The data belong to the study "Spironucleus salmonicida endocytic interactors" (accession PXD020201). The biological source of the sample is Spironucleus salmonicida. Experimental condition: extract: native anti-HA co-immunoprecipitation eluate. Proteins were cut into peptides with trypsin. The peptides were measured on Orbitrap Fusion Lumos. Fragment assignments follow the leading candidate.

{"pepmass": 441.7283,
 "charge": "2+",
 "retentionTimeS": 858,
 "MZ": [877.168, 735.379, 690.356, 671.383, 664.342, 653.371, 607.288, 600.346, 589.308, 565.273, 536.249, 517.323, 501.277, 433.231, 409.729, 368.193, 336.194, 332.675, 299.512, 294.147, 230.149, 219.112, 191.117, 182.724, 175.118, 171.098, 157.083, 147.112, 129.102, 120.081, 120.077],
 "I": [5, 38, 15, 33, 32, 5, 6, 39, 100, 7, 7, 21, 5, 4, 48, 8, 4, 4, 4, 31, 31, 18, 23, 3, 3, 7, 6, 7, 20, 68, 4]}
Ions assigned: 147.112 y1; 294.147 y2; 565.273 y4; 664.342 y5; 332.675 y5 2+; 735.379 y6; 368.193 y6 2+; 219.112 b2; 589.308 b5; 129.102 y1-H2O; 230.149 y2-CH4SO; 501.277 y4-CH4SO; 600.346 y5-CH4SO; 671.383 y6-CH4SO; 336.194 y6-CH4SO 2+; 191.117 a2; 409.729 parent-CH4SO 2+; 120.081 imm(F)
Likeliest peptide: FAVRDM(+15.99)K
Estimated confidence: 99%
PTMs: oxidation on M6
Precursor mass error: -1.0 ppm
Explained intensity: 85%
Bond coverage: 5 of 6
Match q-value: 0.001
Measured neutral mass: 881.442 Da
Order not shown by the fragments: R4-D5